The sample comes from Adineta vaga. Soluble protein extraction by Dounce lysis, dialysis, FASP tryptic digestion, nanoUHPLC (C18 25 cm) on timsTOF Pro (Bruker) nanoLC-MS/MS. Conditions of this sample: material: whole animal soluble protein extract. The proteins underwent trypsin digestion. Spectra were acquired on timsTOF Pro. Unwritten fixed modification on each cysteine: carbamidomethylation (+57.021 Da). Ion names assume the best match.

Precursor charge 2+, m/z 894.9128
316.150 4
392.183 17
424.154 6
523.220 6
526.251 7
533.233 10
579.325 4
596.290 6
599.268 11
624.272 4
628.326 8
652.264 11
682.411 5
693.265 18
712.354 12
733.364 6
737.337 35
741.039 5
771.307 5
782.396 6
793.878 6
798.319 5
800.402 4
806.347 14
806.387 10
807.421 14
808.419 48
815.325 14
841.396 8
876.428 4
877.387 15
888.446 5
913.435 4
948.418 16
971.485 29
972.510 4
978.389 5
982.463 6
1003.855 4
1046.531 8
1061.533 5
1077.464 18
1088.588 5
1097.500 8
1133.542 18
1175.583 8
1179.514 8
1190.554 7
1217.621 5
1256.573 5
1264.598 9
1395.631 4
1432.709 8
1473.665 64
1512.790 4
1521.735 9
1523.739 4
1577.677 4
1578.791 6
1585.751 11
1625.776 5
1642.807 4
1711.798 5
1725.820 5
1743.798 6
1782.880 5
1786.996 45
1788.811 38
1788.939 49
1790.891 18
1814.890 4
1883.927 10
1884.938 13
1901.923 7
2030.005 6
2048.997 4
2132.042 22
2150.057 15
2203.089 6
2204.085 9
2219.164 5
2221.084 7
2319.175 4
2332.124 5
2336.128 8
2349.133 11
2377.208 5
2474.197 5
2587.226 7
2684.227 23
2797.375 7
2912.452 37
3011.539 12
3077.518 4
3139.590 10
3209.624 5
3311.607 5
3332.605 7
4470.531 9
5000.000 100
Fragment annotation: {"533.233": "y(5)", "693.265": "y(6)", "806.347": "y(7)", "877.387": "y(8)", "948.418": "y(9)", "1077.464": "y(10)", "1190.554": "y(11)", "1473.665": "y(14)", "737.337": "y(14)(2+)", "793.878": "y(15)(2+)", "316.150": "b(3)", "599.268": "b(6)", "712.354": "b(7)", "841.396": "b(8)", "1788.811": "precursor", "526.251": "PDALE internal"}
Suggested sequence: SDLPDALEAALCGGDER (secure, 99%)
Modifications: only the fixed ones
Molecular formula: C72H117N21O30S
Mass error: +6.4 ppm